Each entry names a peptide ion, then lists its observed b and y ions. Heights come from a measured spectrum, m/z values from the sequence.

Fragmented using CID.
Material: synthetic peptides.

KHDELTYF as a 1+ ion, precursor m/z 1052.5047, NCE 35
- 329.150; 1 = y_2
- 381.188; 3 = b_3
- 430.197; 1 = y_3
- 510.231; 5 = b_4
- 543.281; 1 = y_4
- 623.315; 21 = b_5
- 672.324; 1 = y_5
- 724.362; 27 = b_6
- 787.351; 1 = y_6
- 887.426; 100 = b_7
- 924.410; 42 = y_7

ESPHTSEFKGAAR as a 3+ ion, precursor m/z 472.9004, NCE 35
- 159.100; 1 = y_3++
- 175.119; 1 = y_1
- 187.611; 1 = y_4++
- 217.082; 2 = b_2
- 226.100; 1 = b_4++
- 246.156; 1 = y_2
- 251.658; 3 = y_5++
- 314.135; 1 = b_3
- 317.193; 1 = y_3
- 320.140; 1 = b_6++
- 325.193; 100 = y_6++
- 374.215; 35 = y_4
- 389.714; 1 = y_7++
- 433.230; 20 = y_8++
- 458.196; 1 = b_8++
- 483.754; 27 = y_9++
- 502.310; 3 = y_5
- 522.243; 1 = b_9++
- 550.754; 1 = b_10++
- 552.241; 11 = b_5
- 552.283; 11 = y_10++
- 586.273; 1 = b_11++
- 600.810; 21 = y_11++
- 639.273; 1 = b_6
- 644.326; 1 = y_12++
- 649.378; 1 = y_6
- 768.316; 7 = b_7
- 778.421; 1 = y_7
- 865.453; 1 = y_8
- 915.384; 1 = b_8
- 966.500; 1 = y_9
- 1043.479; 1 = b_9

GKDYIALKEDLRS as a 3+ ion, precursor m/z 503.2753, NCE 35
- 151.079; 1 = b_3++
- 186.124; 9 = b_2
- 188.121; 1 = y_3++
- 262.151; 2 = y_2
- 289.153; 1 = b_5++
- 301.151; 5 = b_3
- 374.203; 11 = y_6++
- 375.235; 88 = y_3
- 381.213; 1 = b_7++
- 430.745; 5 = y_7++
- 445.261; 1 = b_8++
- 464.214; 4 = b_4
- 466.264; 13 = y_8++
- 490.262; 9 = y_4
- 509.782; 1 = b_9++
- 522.806; 10 = y_9++
- 567.295; 40 = b_10++
- 577.298; 7 = b_5
- 604.338; 23 = y_10++
- 619.305; 38 = y_5
- 623.838; 1 = b_11++
- 648.335; 9 = b_6
- 661.851; 100 = y_11++
- 725.899; 1 = y_12++
- 747.400; 14 = y_6
- 761.419; 17 = b_7
- 860.484; 4 = y_7
- 889.514; 2 = b_8
- 931.521; 5 = y_8
- 1018.557; 1 = b_9
- 1044.605; 1 = y_9

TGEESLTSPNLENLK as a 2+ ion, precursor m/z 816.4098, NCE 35
- 260.197; 1 = y_2
- 288.119; 3 = b_3
- 374.240; 6 = y_3
- 414.235; 1 = y_7++
- 417.162; 7 = b_4
- 457.751; 1 = y_8++
- 503.282; 10 = y_4
- 504.194; 5 = b_5
- 508.275; 1 = y_9++
- 616.366; 3 = y_5
- 617.278; 16 = b_6
- 672.854; 2 = y_12++
- 718.325; 16 = b_7
- 730.409; 2 = y_6
- 737.375; 1 = y_13++
- 765.886; 1 = y_14++
- 805.357; 11 = b_8
- 827.462; 78 = y_7
- 902.410; 1 = b_9
- 914.494; 79 = y_8
- 1015.542; 100 = y_9
- 1016.453; 29 = b_10
- 1128.626; 19 = y_10
- 1129.537; 12 = b_11
- 1215.658; 16 = y_11
- 1258.580; 5 = b_12
- 1344.701; 3 = y_12
- 1372.623; 3 = b_13
- 1485.707; 8 = b_14
- 1530.765; 1 = y_14

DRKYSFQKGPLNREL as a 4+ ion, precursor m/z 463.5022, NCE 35
- 132.102; 4 = y_1
- 134.082; 1 = b_3+++
- 188.436; 1 = b_4+++
- 209.126; 2 = y_3++
- 217.447; 3 = b_5+++
- 261.145; 6 = y_2
- 266.148; 2 = y_4++
- 266.470; 2 = b_6+++
- 272.135; 10 = b_2
- 282.150; 24 = b_4++
- 309.156; 2 = b_7+++
- 322.690; 3 = y_5++
- 325.666; 11 = b_5++
- 351.854; 5 = b_8+++
- 352.205; 5 = y_9+++
- 371.216; 41 = y_6++
- 399.201; 11 = b_6++
- 400.230; 61 = b_3
- 401.228; 21 = y_10+++
- 403.212; 30 = b_10+++
- 417.246; 19 = y_3
- 440.907; 18 = b_11+++
- 463.775; 1 = y_8++
- 484.593; 16 = y_12+++
- 527.277; 72 = b_8++
- 527.291; 72 = y_13+++
- 527.804; 72 = y_9++
- 531.289; 100 = y_4
- 555.788; 17 = b_9++
- 563.294; 17 = b_4
- 573.969; 27 = b_14+++
- 579.325; 6 = y_14+++
- 601.338; 70 = y_10++
- 604.315; 6 = b_10++
- 644.373; 70 = y_5
- 644.854; 70 = y_11++
- 650.326; 13 = b_5
- 726.386; 14 = y_12++
- 741.425; 19 = y_6
- 790.433; 1 = y_13++
- 797.394; 4 = b_6
- 798.447; 36 = y_7
- 860.450; 1 = b_14++
- 868.484; 1 = y_14++
- 925.453; 6 = b_7
- 926.542; 7 = y_8
- 1054.600; 1 = y_9
- 1201.669; 1 = y_10

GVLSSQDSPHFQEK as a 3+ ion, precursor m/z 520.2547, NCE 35
- 147.113; 1 = y_1
- 157.097; 2 = b_2
- 202.611; 1 = y_3++
- 270.181; 5 = b_3
- 276.145; 1 = y_4++
- 276.155; 1 = y_2
- 344.674; 1 = y_5++
- 357.213; 2 = b_4
- 393.201; 1 = y_6++
- 404.214; 1 = y_3
- 436.717; 3 = y_7++
- 444.245; 1 = b_5
- 494.230; 2 = y_8++
- 551.282; 1 = y_4
- 558.259; 2 = y_9++
- 572.304; 1 = b_6
- 601.775; 14 = y_10++
- 642.304; 1 = b_12++
- 645.291; 63 = y_11++
- 687.331; 1 = b_7
- 688.341; 1 = y_5
- 701.833; 100 = y_12++
- 706.826; 1 = b_13++
- 751.368; 1 = y_13++
- 774.363; 1 = b_8
- 785.394; 1 = y_6
- 871.416; 1 = b_9
- 872.426; 1 = y_7
- 987.453; 1 = y_8
- 1289.576; 1 = y_11

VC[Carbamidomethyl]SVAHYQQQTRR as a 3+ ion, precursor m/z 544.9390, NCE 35
- 175.119; 1 = y_1
- 260.106; 6 = b_2
- 280.667; 1 = y_4++
- 331.220; 1 = y_2
- 344.696; 1 = y_5++
- 347.138; 2 = b_3
- 408.725; 1 = y_6++
- 409.187; 1 = b_7++
- 432.268; 1 = y_3
- 446.207; 1 = b_4
- 490.257; 3 = y_7++
- 517.244; 3 = b_5
- 537.245; 1 = b_9++
- 558.786; 8 = y_8++
- 560.326; 1 = y_4
- 594.305; 13 = y_9++
- 601.275; 1 = b_10++
- 643.839; 13 = y_10++
- 651.798; 1 = b_11++
- 654.303; 1 = b_6
- 687.355; 100 = y_11++
- 688.385; 14 = y_5
- 729.849; 1 = b_12++
- 767.371; 28 = y_12++
- 816.443; 1 = y_6
- 817.366; 1 = b_7
- 945.425; 1 = b_8
- 1286.671; 1 = y_10

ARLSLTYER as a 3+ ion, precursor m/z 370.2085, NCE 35
- 152.584; 1 = y_2++
- 171.118; 1 = b_3++
- 175.119; 3 = y_1
- 214.634; 1 = b_4++
- 228.146; 1 = b_2
- 234.116; 32 = y_3++
- 271.176; 16 = b_5++
- 284.640; 83 = y_4++
- 304.162; 30 = y_2
- 321.700; 100 = b_6++
- 341.182; 7 = y_5++
- 341.230; 7 = b_3
- 403.232; 11 = b_7++
- 428.262; 10 = b_4
- 441.240; 1 = y_7++
- 467.225; 87 = y_3
- 519.291; 1 = y_8++
- 541.346; 38 = b_5
- 568.273; 31 = y_4
- 642.393; 12 = b_6
- 681.357; 1 = y_5
- 768.389; 1 = y_6
- 805.457; 1 = b_7
- 881.473; 1 = y_7
- 934.499; 1 = b_8

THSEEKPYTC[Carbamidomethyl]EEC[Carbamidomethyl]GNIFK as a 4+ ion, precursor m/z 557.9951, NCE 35
- 204.136; 1 = y_3++
- 228.098; 1 = b_4++
- 238.114; 1 = b_6+++
- 239.114; 1 = b_2
- 261.158; 1 = y_4++
- 270.464; 1 = b_7+++
- 294.181; 10 = y_2
- 324.819; 1 = b_8+++
- 326.146; 1 = b_3
- 356.667; 4 = b_6++
- 358.501; 1 = b_9+++
- 369.684; 15 = y_6++
- 407.265; 4 = y_3
- 434.205; 7 = y_7++
- 454.859; 11 = b_11+++
- 455.188; 7 = b_4
- 486.725; 6 = b_8++
- 497.873; 45 = b_12+++
- 498.726; 6 = y_8++
- 521.308; 5 = y_4
- 537.249; 19 = b_9++
- 549.250; 100 = y_13+++
- 578.330; 27 = y_5
- 578.742; 27 = y_9++
- 592.264; 4 = y_14+++
- 608.238; 2 = b_15+++
- 617.264; 25 = b_10++
- 645.933; 28 = b_16+++
- 664.289; 1 = y_16+++
- 681.785; 40 = b_11++
- 694.956; 9 = b_17+++
- 710.797; 1 = y_11++
- 712.326; 2 = b_6
- 738.360; 42 = y_6
- 746.306; 28 = b_12++
- 759.324; 2 = y_12++
- 809.379; 1 = b_7
- 823.371; 1 = y_13++
- 826.322; 1 = b_13++
- 854.833; 1 = b_14++
- 867.403; 5 = y_7
- 887.892; 1 = y_14++
- 911.854; 3 = b_15++
- 952.414; 1 = y_15++
- 968.396; 7 = b_16++
- 972.442; 1 = b_8
- 995.930; 1 = y_16++
- 996.445; 1 = y_8
- 1064.459; 1 = y_17++